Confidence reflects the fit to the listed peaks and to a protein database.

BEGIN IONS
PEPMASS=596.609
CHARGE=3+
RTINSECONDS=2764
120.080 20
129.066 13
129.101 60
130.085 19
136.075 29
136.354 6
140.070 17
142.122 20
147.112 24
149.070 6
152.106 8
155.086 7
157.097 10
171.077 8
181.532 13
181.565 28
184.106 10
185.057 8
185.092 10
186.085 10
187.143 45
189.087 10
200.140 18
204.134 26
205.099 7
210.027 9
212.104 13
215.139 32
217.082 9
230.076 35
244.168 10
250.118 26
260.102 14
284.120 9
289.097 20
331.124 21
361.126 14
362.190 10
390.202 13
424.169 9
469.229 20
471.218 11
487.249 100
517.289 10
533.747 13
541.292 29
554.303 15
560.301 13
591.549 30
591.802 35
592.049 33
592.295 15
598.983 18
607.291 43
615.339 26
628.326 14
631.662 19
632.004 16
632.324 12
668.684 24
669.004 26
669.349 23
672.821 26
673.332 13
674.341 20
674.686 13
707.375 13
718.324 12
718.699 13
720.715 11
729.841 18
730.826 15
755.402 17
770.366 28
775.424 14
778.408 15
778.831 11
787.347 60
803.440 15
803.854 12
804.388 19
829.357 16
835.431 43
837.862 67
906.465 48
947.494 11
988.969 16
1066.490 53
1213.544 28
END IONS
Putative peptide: ITDNMFC[Carbamidomethyl]AGYKPGEGK, very high, 99%
Chemical formula: C77H118N20O25S2
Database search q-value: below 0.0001
Species: Bos taurus
Precursor neutral mass: 1786.805 Da
Assigned peaks:
| m/z | ion |
|---|---|
| 120.080 | Imm-F |
| 129.066 | internal-AG |
| 129.101 | y1-H2O |
| 130.085 | y1-NH3 |
| 136.075 | Imm-Y |
| 147.112 | y1 |
| 187.143 | a2 |
| 189.087 | internal-TD-CO |
| 204.134 | y2 |
| 215.139 | b2 |
| 217.082 | internal-TD |
| 230.076 | internal-DN |
| 289.097 | internal-C[Carbamidomethyl]AG |
| 331.124 | internal-TDN |
| 390.202 | y4 |
| 487.249 | y5 |
| 533.747 | y10 2+ |
| 607.291 | y11 2+ |
| 615.339 | y6 |
| 672.821 | y12 2+ |
| 729.841 | y13 2+ |
| 778.408 | y7 |
| 778.831 | y14-NH3 2+ |
| 787.347 | y14 2+ |
| 829.357 | y15-NH3 2+ |
| 835.431 | y8 |
| 837.862 | y15 2+ |
| 906.465 | y9 |
| 1066.490 | y10 |
| 1213.544 | y11 |

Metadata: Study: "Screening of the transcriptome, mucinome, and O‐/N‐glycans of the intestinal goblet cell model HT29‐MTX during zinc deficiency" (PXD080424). Sampled organism(s): Homo sapiens. Proteins were digested with trypsin. Spectra from Orbitrap Eclipse, fragmentation method HCD.